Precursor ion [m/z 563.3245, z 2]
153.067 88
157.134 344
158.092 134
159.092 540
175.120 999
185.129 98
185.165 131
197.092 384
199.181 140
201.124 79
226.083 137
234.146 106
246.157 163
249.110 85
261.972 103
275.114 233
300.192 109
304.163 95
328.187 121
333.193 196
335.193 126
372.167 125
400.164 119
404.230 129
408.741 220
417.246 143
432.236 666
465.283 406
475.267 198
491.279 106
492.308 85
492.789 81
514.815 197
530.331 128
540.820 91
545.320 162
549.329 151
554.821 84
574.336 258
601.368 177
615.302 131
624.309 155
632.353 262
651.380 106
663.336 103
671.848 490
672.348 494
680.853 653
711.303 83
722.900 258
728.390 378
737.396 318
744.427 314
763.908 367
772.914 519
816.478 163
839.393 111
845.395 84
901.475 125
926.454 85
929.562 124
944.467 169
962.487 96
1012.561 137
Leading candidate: D(-h2o)VLGGKVAAWK (prob. 0.90)
Modifications: dehydration on D1; Calculated mass: 1124.6342 Da; Precursor mass error: +0.2 ppm; Explained intensity: 21%; Bond coverage: 7 of 10; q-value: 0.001; Protein: Phytoene dehydrogenase (PDS, Q6J213); Order taken from the database: G4-K6, W10-K11
Ions assigned: [(333.193, "y2+"), (404.230, "y3+"), (475.267, "y4+"), (574.336, "y5+"), (816.478, "y8+"), (408.741, "y8++"), (929.562, "y9+"), (465.283, "y9++"), (514.815, "y10++"), (197.092, "b2+"), (651.380, "b7+"), (159.092, "imm W")]

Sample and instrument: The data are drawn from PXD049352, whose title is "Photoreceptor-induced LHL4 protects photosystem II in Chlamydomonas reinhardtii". This sample is of Chlamydomonas reinhardtii origin. The protein sample was treated with trypsin for digestion. Measurements were performed with Orbitrap Exploris 480 as the instrument.